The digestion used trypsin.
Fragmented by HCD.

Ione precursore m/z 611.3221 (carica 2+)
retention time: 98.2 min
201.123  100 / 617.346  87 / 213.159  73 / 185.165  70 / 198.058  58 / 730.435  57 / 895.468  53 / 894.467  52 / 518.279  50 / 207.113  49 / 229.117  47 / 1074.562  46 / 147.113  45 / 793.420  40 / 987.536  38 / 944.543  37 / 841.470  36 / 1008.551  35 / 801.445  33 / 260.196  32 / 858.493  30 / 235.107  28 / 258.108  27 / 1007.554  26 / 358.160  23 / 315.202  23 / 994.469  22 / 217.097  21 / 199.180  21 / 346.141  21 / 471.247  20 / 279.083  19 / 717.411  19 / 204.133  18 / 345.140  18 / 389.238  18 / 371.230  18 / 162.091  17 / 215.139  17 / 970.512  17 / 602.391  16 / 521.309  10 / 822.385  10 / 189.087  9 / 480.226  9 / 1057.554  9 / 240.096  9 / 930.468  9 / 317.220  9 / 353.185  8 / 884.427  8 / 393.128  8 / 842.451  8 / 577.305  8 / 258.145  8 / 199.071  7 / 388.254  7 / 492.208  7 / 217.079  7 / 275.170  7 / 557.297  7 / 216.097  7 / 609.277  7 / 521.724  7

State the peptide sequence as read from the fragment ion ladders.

The 2+ precursor at m/z 611.3221 corresponds to a neutral mass of 1220.630 Da.

y ions, from the C-terminus, starting at water plus a proton (19.018):
y1 147.113: +128.095 = K
y2 260.196: +113.083 = L/I
y3 389.238: +129.042 = E
y4 518.279: +129.041 = E
y5 617.346: +99.067 = V
y6 730.435: +113.089 = L/I
y7 858.493: +128.058 = Q
y8 987.536: +129.043 = E
y9 1074.562: +87.026 = S
Subtract the last y ion from the whole peptide (MH+): 147.07 = F

b ladder from the N-terminus, baseline proton = 1.007:
b2 235.107: +234.100 = a mass that would fit A + Y, or F + S, or H + P
b4 492.208: +257.101 = a mass that would fit A + W, or C(+57.02) + P, or E + Q

Peptide matched to the spectrum: FSEQIVEELK, computed mass 1220.629 Da. The mass differences alone cannot distinguish L from I.

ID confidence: 99%
Fragment assignments:
  147.113 y1
  207.113 a2
  217.097 b2-H2O
  235.107 b2
  260.196 y2
  345.140 SEQ internal
  346.141 b3-H2O
  358.160 VEE internal
  371.230 y3-H2O
  389.238 y3
  471.247 IVEE internal
  492.208 b4
  518.279 y4
  617.346 y5
  730.435 y6
  841.470 y7-NH3
  858.493 y7
  970.512 y8-NH3
  987.536 y8
  1057.554 y9-NH3
  1074.562 y9
Probable second peptide in the scan: VLITGSQGFLGK/2 at m/z 610.36, with y2 204.133, b2 213.159, y3 317.220, y5 521.309, y8 793.420, y9 894.467, y10 1007.554